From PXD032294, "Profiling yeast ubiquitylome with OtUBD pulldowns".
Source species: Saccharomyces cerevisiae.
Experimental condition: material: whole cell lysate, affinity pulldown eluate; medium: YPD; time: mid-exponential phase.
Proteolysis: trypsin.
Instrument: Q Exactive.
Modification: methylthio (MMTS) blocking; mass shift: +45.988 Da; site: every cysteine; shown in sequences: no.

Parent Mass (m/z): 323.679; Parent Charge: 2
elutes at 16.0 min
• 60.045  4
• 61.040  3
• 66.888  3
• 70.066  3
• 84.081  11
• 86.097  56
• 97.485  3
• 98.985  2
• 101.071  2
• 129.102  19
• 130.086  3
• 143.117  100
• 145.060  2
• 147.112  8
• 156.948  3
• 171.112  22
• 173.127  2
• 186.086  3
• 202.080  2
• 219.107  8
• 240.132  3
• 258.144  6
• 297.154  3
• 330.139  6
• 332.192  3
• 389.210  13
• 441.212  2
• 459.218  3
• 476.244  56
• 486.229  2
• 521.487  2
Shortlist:
- GLSGGQK (almost certain, 98%)
Modifications: none | Molecular formula: C26H47N9O10 | Calculated monoisotopic mass: 645.3446 Da | Explained intensity: 91% | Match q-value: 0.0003
Assigned peaks: {"S immonium": 60.045, "K-NH3 immonium": 84.081, "L/I immonium": 86.097, "Q immonium": 101.071, "y1-H2O": 129.102, "y1-NH3": 130.086, "a2": 143.117, "int SG": 145.060, "y1": 147.112, "b2": 171.112, "int GQ": 186.086, "int SGG": 202.080, "b3-H2O": 240.132, "b3": 258.144, "b4-H2O": 297.154, "int SGGQ": 330.139, "y3": 332.192, "y4": 389.210, "y5-NH3": 459.218, "y5": 476.244}